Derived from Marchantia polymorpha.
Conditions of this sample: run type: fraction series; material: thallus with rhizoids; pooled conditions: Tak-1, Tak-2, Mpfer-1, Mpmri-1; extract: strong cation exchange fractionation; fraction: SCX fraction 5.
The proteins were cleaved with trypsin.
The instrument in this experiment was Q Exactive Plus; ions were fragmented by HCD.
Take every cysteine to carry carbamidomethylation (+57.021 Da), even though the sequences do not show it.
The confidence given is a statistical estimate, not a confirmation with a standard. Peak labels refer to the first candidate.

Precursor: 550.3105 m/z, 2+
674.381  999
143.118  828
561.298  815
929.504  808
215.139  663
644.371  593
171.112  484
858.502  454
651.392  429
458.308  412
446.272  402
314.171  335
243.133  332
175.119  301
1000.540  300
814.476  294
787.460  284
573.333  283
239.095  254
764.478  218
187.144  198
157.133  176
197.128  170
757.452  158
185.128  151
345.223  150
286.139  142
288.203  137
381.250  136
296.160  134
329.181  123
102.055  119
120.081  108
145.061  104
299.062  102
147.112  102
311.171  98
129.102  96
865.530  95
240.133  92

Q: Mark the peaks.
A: y1 +R 175.119 | y2 +L 288.203 | y3 +G 345.223 | y4 +L 458.308 | y5 +D 573.333 | y6 +A 644.371 | y7 +L 757.452 | y8 +G 814.476 | y9 +N[Deamidated] 929.504 | y10 +A 1000.540 | b2 +VA 171.112 | b3 +N[Deamidated] 286.139 | a2 143.118 | internal LA-CO 157.133 | internal LA 185.128

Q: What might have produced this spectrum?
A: VAN[Deamidated]GLADLGLR (firm, 99%)

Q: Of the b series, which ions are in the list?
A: b2 and b3.

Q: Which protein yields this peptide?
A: 4-coumarate--CoA ligase (Mp_1g27780, A0AAF6AUZ2), residues 73 to 83; number of other genes with the same peptide: 1.

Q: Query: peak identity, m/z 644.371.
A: The ion y6 gives the peak at m/z 644.371; it corresponds to the last 6 residues (ADLGLR), charge 1+.

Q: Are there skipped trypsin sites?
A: None present.